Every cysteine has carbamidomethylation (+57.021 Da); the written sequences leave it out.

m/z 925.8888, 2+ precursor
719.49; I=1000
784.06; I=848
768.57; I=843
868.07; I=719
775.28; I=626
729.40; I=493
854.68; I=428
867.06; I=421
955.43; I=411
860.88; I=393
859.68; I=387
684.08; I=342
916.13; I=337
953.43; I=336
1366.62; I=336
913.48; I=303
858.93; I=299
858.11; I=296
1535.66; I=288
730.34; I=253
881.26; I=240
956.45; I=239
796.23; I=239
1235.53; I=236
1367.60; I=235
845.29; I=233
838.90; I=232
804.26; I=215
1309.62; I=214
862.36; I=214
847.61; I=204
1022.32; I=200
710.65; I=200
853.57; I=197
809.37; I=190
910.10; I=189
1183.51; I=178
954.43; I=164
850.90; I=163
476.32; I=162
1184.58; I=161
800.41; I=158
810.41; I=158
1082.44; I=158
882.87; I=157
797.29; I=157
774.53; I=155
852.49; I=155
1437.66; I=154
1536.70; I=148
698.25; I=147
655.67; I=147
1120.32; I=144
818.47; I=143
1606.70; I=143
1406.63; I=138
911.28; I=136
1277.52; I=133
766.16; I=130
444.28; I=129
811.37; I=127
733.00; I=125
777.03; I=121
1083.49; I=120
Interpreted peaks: 444.28 (b5) | 476.32 (y4) | 684.08 (y13-H3PO4 2+) | 719.49 (y14-H3PO4 2+) | 733.00 (y13 2+) | 784.06 (y15-H3PO4 2+) | 800.41 (b9-H3PO4) | 953.43 (y8) | 954.43 (y8 M+1) | 955.43 (b10) | 956.45 (b10 M+1) | 1082.44 (y9) | 1183.51 (y10) | 1184.58 (y10 M+1) | 1277.52 (b13-H3PO4) | 1309.62 (y12-H3PO4) | 1366.62 (y13-H3PO4) | 1367.60 (y13-H3PO4 M+1) | 1406.63 (b14-H3PO4) | 1437.66 (y14-H3PO4) | 1535.66 (y14 or b15-H3PO4) | 1606.70 (b16-H3PO4)
Peptide candidates:
  SVEAGGS[+79.9663]TEGKYEEEAK (85%)
  SVEAGGST[+79.9663]EGKYEEEAK (10%)
The site of the modification is ambiguous.
Modified residues: phosphorylation on S7; Theoretical neutral mass: 1849.7619 Da; Precursor error: +0.6 ppm; Protein match: Solute carrier family 23 member 2 (Slc23a2, Q9EPR4); Protein's organism: Mus musculus; Measured neutral mass: 1849.763 Da

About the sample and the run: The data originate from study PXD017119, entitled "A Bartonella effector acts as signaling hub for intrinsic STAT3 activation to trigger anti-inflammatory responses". The sample was prepared from Mus musculus. MS used: LTQ Orbitrap Elite. Fragment m/z values are accurate only to about 0.5.